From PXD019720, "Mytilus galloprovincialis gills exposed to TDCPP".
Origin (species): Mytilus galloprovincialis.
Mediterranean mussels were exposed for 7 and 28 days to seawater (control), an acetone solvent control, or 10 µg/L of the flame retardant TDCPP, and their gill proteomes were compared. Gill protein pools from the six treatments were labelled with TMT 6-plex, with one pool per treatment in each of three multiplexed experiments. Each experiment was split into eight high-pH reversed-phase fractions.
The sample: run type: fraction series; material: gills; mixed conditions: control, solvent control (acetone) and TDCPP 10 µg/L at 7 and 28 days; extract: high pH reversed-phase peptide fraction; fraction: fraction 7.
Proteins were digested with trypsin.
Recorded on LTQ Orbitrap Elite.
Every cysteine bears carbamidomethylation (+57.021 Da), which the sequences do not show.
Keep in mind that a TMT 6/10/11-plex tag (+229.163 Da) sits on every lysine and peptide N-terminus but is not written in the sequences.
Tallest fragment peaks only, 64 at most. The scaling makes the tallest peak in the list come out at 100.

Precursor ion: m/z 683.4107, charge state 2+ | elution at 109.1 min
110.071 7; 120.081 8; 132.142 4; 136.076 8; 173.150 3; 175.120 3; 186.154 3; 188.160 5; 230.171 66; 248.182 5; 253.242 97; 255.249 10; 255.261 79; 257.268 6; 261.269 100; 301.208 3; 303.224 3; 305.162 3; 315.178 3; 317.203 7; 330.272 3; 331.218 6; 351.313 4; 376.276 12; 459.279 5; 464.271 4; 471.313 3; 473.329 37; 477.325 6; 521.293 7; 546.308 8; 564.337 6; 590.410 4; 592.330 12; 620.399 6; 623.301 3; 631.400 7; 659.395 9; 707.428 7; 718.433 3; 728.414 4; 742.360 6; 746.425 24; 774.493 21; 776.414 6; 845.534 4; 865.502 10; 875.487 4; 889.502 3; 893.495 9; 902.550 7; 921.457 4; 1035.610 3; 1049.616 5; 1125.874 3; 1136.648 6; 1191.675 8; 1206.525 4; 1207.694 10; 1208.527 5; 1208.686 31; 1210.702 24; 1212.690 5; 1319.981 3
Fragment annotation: {"376.276": "y1 +K", "473.329": "y2 +P", "620.399": "y3 +F", "707.428": "y4 +S", "1035.610": "y7 +QSL", "331.218": "b1 +T", "459.279": "b2 +Q", "546.308": "b3 +S", "659.395": "b4 +L", "746.425": "b5 +S", "893.495": "b6 +F", "728.414": "b5-H2O", "875.487": "b6-H2O", "303.224": "a1", "631.400": "a4", "718.433": "a5", "865.502": "a6", "120.081": "F immonium", "230.171": "tag ion"}
First choice: TQSLSFPK (99%)
Chemical formula: C57[13C]8H106N12[15N]2O17; Mass error: -0.1 ppm; Cleavages seen: 7 of 7; Species: Mytilus galloprovincialis; Neutral mass: 1364.807 Da; Stretches of unproven order: none